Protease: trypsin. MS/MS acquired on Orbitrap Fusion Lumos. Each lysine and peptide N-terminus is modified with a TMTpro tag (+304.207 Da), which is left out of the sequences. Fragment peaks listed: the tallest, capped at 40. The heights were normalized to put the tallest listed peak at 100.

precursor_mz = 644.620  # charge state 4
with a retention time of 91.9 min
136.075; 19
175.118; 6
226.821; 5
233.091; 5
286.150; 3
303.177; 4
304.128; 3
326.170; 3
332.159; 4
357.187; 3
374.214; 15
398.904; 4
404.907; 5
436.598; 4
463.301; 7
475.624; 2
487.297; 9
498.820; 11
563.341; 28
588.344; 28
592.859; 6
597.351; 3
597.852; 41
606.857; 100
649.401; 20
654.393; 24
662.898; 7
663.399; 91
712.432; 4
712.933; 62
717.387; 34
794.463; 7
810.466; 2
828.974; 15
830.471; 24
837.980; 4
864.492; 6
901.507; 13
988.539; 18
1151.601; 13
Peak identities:
mz,ion
175.118,y_1 +R
303.177,y_2 +Q
374.214,y_3 +A
487.297,y_4 +L
588.344,y_5 +T
717.387,y_6 +E
830.471,y_7 +L
901.507,y_8 +A
988.539,y_9 +S
1151.601,y_10 +Y
463.301,b_3 2+ +KST
498.820,b_4 2+ +A
563.341,b_5 2+ +E
606.857,b_6 2+ +S
663.399,b_7 2+ +I
712.933,b_8 2+ +V
794.463,b_9 2+ +Y
837.980,b_10 2+ +S
286.150,y_2-NH3
357.187,y_3-NH3
597.852,b_6-H2O 2+
654.393,b_7-H2O 2+
828.974,b_10-H2O 2+
864.492,b_11-H2O 2+
136.075,imm. Y
Matches:
#1 KSTAESIVYSALETLAQR: 99%
Molecular formula: C101[13C]14H193N25[15N]4O36
Share of listed intensity explained: 88%
Observed mass: 2574.451 Da
Order not shown by the fragments: K1-T3